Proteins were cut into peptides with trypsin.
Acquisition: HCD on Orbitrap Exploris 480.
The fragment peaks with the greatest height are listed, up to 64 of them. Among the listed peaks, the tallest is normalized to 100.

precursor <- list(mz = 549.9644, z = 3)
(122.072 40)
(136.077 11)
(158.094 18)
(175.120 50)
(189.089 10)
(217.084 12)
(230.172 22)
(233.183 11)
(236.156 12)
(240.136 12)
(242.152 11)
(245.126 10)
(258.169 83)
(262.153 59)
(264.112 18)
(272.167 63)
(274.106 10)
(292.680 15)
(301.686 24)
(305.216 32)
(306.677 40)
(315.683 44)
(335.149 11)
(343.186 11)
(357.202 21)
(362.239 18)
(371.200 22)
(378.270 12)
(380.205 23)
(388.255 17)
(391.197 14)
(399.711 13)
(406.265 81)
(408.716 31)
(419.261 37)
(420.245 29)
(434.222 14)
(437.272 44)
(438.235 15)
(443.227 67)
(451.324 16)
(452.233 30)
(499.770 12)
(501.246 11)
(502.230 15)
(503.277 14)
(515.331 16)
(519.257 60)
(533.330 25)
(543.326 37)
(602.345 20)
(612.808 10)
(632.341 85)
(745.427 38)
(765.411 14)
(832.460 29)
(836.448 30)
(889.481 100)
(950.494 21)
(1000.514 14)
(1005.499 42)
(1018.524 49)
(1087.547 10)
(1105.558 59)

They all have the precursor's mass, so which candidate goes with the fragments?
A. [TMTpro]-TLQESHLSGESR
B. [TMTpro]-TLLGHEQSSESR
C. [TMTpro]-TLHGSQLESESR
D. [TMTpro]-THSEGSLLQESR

D, i.e. [TMTpro]-THSEGSLLQESR. Matched ions (b and y): 4 for A, 4 for B, 4 for C and 17 for D.

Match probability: 99%
Interpreted peaks: 175.120 (y1+), 262.153 (y2+), 391.197 (y3+), 519.257 (y4+), 632.341 (y5+), 745.427 (y6+), 832.460 (y7+), 889.481 (y8+), 1018.524 (y9+), 1105.558 (y10+), 406.265 (b1+), 543.326 (b2+), 272.167 (b2++), 315.683 (b3++), 380.205 (b4++), 408.716 (b5++), 452.233 (b6++), 158.094 (y1-NH3+), 245.126 (y2-NH3+), 501.246 (y4-H2O+), 502.230 (y4-NH3+), 1000.514 (y9-H2O+), 1087.547 (y10-H2O+), 612.808 (y11-H2O++), 306.677 (b3-H2O++), 371.200 (b4-H2O++), 399.711 (b5-H2O++), 443.227 (b6-H2O++), 499.770 (b7-H2O++), 378.270 (a1+), 515.331 (a2+), 189.089 (internal-SE-CO), 217.084 (internal-SE), 242.152 (internal-LQ), 274.106 (internal-SEG), 305.216 (cleaved tag)